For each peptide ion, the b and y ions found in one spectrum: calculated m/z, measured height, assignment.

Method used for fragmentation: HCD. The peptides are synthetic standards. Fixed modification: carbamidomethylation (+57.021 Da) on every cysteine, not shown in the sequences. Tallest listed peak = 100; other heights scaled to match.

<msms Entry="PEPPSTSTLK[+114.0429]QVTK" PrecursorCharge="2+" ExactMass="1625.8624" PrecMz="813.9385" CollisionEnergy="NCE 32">
<peak_list>
  <ion mz="147.113" intensity="4" annotation="y1"/>
  <ion mz="227.103" intensity="10" annotation="b2"/>
  <ion mz="248.160" intensity="7" annotation="y2"/>
  <ion mz="324.155" intensity="1" annotation="b3"/>
  <ion mz="347.229" intensity="3" annotation="y3"/>
  <ion mz="475.287" intensity="2" annotation="y4"/>
  <ion mz="652.364" intensity="14" annotation="y11++"/>
  <ion mz="700.891" intensity="100" annotation="y12++"/>
  <ion mz="717.425" intensity="4" annotation="y5"/>
  <ion mz="830.509" intensity="3" annotation="y6"/>
  <ion mz="931.557" intensity="3" annotation="y7"/>
  <ion mz="1018.589" intensity="5" annotation="y8"/>
  <ion mz="1119.637" intensity="3" annotation="y9"/>
  <ion mz="1206.669" intensity="5" annotation="y10"/>
  <ion mz="1303.722" intensity="12" annotation="y11"/>
  <ion mz="1400.774" intensity="5" annotation="y12"/>
</peak_list>
</msms>

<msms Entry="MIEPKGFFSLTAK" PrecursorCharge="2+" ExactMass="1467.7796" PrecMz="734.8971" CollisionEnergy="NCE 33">
<peak_list>
  <ion mz="147.113" intensity="31" annotation="y1"/>
  <ion mz="218.150" intensity="29" annotation="y2"/>
  <ion mz="245.132" intensity="87" annotation="b2"/>
  <ion mz="319.198" intensity="27" annotation="y3"/>
  <ion mz="374.174" intensity="30" annotation="b3"/>
  <ion mz="432.282" intensity="5" annotation="y4"/>
  <ion mz="471.227" intensity="1" annotation="b4"/>
  <ion mz="499.787" intensity="23" annotation="y9++"/>
  <ion mz="519.314" intensity="13" annotation="y5"/>
  <ion mz="548.313" intensity="100" annotation="y10++"/>
  <ion mz="599.322" intensity="1" annotation="b5"/>
  <ion mz="612.835" intensity="8" annotation="y11++"/>
  <ion mz="626.326" intensity="3" annotation="b11++"/>
  <ion mz="656.344" intensity="2" annotation="b6"/>
  <ion mz="666.382" intensity="14" annotation="y6"/>
  <ion mz="669.377" intensity="7" annotation="y12++"/>
  <ion mz="803.412" intensity="3" annotation="b7"/>
  <ion mz="813.451" intensity="8" annotation="y7"/>
  <ion mz="870.472" intensity="59" annotation="y8"/>
  <ion mz="950.480" intensity="6" annotation="b8"/>
  <ion mz="998.567" intensity="13" annotation="y9"/>
  <ion mz="1037.512" intensity="6" annotation="b9"/>
  <ion mz="1095.620" intensity="93" annotation="y10"/>
  <ion mz="1150.597" intensity="3" annotation="b10"/>
  <ion mz="1224.662" intensity="19" annotation="y11"/>
  <ion mz="1251.644" intensity="2" annotation="b11"/>
  <ion mz="1322.681" intensity="2" annotation="b12"/>
  <ion mz="1337.746" intensity="2" annotation="y12"/>
</peak_list>
</msms>

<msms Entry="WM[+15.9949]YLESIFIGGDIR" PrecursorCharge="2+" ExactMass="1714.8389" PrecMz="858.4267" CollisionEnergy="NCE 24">
<peak_list>
  <ion mz="175.119" intensity="8" annotation="y1"/>
  <ion mz="288.203" intensity="32" annotation="y2"/>
  <ion mz="334.122" intensity="91" annotation="b2"/>
  <ion mz="403.230" intensity="2" annotation="y3"/>
  <ion mz="460.251" intensity="11" annotation="y4"/>
  <ion mz="497.185" intensity="40" annotation="b3"/>
  <ion mz="517.273" intensity="85" annotation="y5"/>
  <ion mz="610.269" intensity="28" annotation="b4"/>
  <ion mz="630.357" intensity="41" annotation="y6"/>
  <ion mz="739.312" intensity="28" annotation="b5"/>
  <ion mz="765.387" intensity="7" annotation="y13++"/>
  <ion mz="777.425" intensity="100" annotation="y7"/>
  <ion mz="890.509" intensity="28" annotation="y8"/>
  <ion mz="939.428" intensity="15" annotation="b7"/>
  <ion mz="977.541" intensity="82" annotation="y9"/>
  <ion mz="1086.496" intensity="7" annotation="b8"/>
  <ion mz="1106.584" intensity="70" annotation="y10"/>
  <ion mz="1199.581" intensity="10" annotation="b9"/>
  <ion mz="1219.668" intensity="39" annotation="y11"/>
  <ion mz="1382.731" intensity="84" annotation="y12"/>
  <ion mz="1428.650" intensity="2" annotation="b12"/>
</peak_list>
</msms>

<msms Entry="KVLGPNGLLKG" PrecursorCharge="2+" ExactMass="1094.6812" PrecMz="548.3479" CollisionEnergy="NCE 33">
<peak_list>
  <ion mz="204.134" intensity="49" annotation="y2"/>
  <ion mz="228.171" intensity="11" annotation="b2"/>
  <ion mz="317.218" intensity="11" annotation="y3"/>
  <ion mz="333.700" intensity="2" annotation="b7++"/>
  <ion mz="341.255" intensity="11" annotation="b3"/>
  <ion mz="349.713" intensity="2" annotation="y7++"/>
  <ion mz="398.276" intensity="4" annotation="b4"/>
  <ion mz="487.324" intensity="7" annotation="y5"/>
  <ion mz="666.393" intensity="20" annotation="b7"/>
  <ion mz="698.420" intensity="20" annotation="y7"/>
  <ion mz="755.441" intensity="51" annotation="y8"/>
  <ion mz="779.477" intensity="31" annotation="b8"/>
  <ion mz="868.525" intensity="100" annotation="y9"/>
  <ion mz="892.561" intensity="38" annotation="b9"/>
  <ion mz="967.594" intensity="31" annotation="y10"/>
</peak_list>
</msms>

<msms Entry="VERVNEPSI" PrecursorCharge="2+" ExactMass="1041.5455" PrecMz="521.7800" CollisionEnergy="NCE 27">
<peak_list>
  <ion mz="132.102" intensity="15" annotation="y1"/>
  <ion mz="219.134" intensity="9" annotation="y2"/>
  <ion mz="229.118" intensity="5" annotation="b2"/>
  <ion mz="316.187" intensity="51" annotation="y3"/>
  <ion mz="364.190" intensity="10" annotation="b6++"/>
  <ion mz="385.219" intensity="4" annotation="b3"/>
  <ion mz="412.717" intensity="23" annotation="b7++"/>
  <ion mz="445.229" intensity="2" annotation="y4"/>
  <ion mz="456.233" intensity="12" annotation="b8++"/>
  <ion mz="484.288" intensity="4" annotation="b4"/>
  <ion mz="598.331" intensity="14" annotation="b5"/>
  <ion mz="727.373" intensity="100" annotation="b6"/>
  <ion mz="814.442" intensity="6" annotation="y7"/>
  <ion mz="824.426" intensity="2" annotation="b7"/>
  <ion mz="911.458" intensity="30" annotation="b8"/>
  <ion mz="943.484" intensity="3" annotation="y8"/>
</peak_list>
</msms>

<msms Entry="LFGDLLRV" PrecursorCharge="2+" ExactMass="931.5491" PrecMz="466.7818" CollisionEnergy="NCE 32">
<peak_list>
  <ion mz="261.160" intensity="9" annotation="b2"/>
  <ion mz="274.187" intensity="2" annotation="y2"/>
  <ion mz="318.181" intensity="1" annotation="b3"/>
  <ion mz="387.271" intensity="5" annotation="y3"/>
  <ion mz="410.240" intensity="2" annotation="y7++"/>
  <ion mz="433.208" intensity="1" annotation="b4"/>
  <ion mz="500.355" intensity="23" annotation="y4"/>
  <ion mz="615.382" intensity="8" annotation="y5"/>
  <ion mz="672.404" intensity="100" annotation="y6"/>
  <ion mz="819.472" intensity="41" annotation="y7"/>
</peak_list>
</msms>